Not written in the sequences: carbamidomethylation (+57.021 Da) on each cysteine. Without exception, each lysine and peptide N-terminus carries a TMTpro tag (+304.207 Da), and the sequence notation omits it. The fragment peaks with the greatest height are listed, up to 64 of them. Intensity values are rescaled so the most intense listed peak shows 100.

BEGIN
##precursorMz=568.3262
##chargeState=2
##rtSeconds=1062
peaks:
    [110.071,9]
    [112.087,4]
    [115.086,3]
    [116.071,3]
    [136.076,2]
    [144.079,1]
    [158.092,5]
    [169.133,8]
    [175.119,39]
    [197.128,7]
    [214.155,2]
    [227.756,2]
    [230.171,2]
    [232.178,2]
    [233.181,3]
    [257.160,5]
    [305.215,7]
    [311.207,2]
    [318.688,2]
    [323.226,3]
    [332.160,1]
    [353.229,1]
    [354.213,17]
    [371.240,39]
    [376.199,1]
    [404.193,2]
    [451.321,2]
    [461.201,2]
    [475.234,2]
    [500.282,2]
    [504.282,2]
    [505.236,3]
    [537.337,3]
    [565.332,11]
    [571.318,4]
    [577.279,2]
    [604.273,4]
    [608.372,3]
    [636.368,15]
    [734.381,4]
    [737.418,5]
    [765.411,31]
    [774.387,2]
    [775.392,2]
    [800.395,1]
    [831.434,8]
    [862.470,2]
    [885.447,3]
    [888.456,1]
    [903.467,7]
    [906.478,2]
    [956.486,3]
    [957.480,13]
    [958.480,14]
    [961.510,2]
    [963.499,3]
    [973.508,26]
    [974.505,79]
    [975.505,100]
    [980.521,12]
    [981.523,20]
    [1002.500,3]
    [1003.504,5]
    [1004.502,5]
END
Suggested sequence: PYAEPVR
Confidence: 0.99
Formula: C46[13C]7H83N11[15N]2O14 | Mass error: +1.8 ppm | Share of listed intensity explained: 35% | Taxon: Homo sapiens | Neutral mass: 1134.638 Da | Stretches of unproven order: none
Peak annotations: 175.119 [y1], 371.240 [y3], 500.282 [y4], 571.318 [y5], 734.381 [y6], 565.332 [b2], 636.368 [b3], 765.411 [b4], 862.470 [b5], 158.092 [y1-NH3], 257.160 [y2-NH3], 353.229 [y3-H2O], 354.213 [y3-NH3], 537.337 [a2], 608.372 [a3], 737.418 [a4], 461.201 [YAEP internal], 112.087 [imm. R-NH3], 136.076 [imm. Y], 305.215 [cleaved tag]

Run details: Sample organism: Homo sapiens. Conditions of this sample: material: cells. Protein digestion was performed with trypsin. These are HCD spectra.